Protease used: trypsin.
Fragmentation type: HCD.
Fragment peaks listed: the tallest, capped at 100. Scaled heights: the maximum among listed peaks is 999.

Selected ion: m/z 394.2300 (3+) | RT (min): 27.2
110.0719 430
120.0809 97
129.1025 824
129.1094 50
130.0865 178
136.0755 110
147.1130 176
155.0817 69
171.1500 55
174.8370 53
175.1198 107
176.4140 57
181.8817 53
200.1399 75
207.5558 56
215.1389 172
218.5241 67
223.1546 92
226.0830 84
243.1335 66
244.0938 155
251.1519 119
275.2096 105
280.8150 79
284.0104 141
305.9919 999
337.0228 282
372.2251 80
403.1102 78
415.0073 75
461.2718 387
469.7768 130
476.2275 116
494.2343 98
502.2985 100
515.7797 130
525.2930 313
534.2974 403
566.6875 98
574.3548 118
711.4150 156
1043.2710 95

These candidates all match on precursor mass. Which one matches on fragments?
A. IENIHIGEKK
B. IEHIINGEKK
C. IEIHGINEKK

Pick A, IENIHIGEKK. The number of matched b and y ions is 8 for A, 6 for B and 5 for C.

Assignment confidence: 99%
Fragment ions:
147.1130,y1
275.2096,y2
461.2718,y4
574.3548,y5
711.4150,y6
469.7768,y8(2+)
534.2974,y9(2+)
243.1335,b2
129.1025,y1-H2O
130.0865,y1-NH3
525.2930,y9-H2O(2+)
215.1389,a2
494.2343,int(ENIH)
110.0719,immonium H